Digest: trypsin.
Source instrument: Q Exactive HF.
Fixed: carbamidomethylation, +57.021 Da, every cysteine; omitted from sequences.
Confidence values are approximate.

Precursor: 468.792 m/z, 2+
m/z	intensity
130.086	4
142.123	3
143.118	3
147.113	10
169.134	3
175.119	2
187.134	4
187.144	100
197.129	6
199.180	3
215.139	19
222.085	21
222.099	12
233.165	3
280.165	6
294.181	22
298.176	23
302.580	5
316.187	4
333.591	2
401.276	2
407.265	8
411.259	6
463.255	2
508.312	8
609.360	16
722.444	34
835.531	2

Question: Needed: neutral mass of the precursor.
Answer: Evaluating 2 × (m/z − 1.00728) gives 935.569 Da.

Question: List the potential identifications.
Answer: TLLTTLFK
Estimated confidence: 0.99

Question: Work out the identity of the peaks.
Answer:
130.086	y1-NH3
147.113	y1
187.144	a2
197.129	b2-H2O
215.139	b2
294.181	y2
298.176	internal-LTT-H2O
316.187	internal-LTT
407.265	y3
411.259	b4-H2O
463.255	internal-TTLF
508.312	y4
609.360	y5
722.444	y6
835.531	y7

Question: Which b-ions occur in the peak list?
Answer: b2.